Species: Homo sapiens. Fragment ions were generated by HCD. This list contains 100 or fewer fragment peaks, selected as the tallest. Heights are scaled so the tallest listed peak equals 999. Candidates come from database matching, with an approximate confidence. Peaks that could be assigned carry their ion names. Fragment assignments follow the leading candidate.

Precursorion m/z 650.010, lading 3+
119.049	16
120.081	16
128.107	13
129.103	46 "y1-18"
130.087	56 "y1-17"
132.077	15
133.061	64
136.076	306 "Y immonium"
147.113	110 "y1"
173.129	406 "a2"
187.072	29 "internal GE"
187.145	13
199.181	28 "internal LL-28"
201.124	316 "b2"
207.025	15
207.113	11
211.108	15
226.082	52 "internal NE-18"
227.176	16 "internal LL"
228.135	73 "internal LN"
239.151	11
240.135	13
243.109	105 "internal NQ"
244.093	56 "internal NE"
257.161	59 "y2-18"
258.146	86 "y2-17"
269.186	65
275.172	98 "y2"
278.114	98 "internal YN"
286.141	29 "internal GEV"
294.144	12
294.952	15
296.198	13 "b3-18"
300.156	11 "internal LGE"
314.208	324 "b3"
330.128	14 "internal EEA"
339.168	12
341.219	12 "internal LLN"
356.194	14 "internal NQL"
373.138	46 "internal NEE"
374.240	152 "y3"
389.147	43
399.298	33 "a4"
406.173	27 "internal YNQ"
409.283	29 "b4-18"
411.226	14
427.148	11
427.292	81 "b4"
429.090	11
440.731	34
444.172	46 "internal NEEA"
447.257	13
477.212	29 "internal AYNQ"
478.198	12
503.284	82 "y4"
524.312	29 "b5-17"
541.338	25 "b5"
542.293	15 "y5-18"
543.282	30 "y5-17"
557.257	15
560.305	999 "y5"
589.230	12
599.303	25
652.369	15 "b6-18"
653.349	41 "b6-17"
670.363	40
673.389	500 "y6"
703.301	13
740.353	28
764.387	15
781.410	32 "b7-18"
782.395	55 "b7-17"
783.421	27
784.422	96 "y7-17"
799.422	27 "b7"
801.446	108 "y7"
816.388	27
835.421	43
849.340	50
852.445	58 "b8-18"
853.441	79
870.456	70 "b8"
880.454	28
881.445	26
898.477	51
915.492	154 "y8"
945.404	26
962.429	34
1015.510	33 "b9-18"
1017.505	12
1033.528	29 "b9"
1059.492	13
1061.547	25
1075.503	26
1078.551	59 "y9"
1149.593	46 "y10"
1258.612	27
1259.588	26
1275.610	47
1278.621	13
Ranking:
1. SLLLNEEAYNQLGEVQK (prob. 90%)
Mods: none; Elemental formula: C85H138N22O30; Calculated monoisotopic mass: 1946.9949 Da; Intensity explained: 82%; Backbone bonds with an ion: 14 of 16; From protein: HEAT repeat-containing protein 5A (HEATR5A, Q86XA9); Precursor neutral mass: 1947.008 Da; Residues the ladder does not order: S1-L2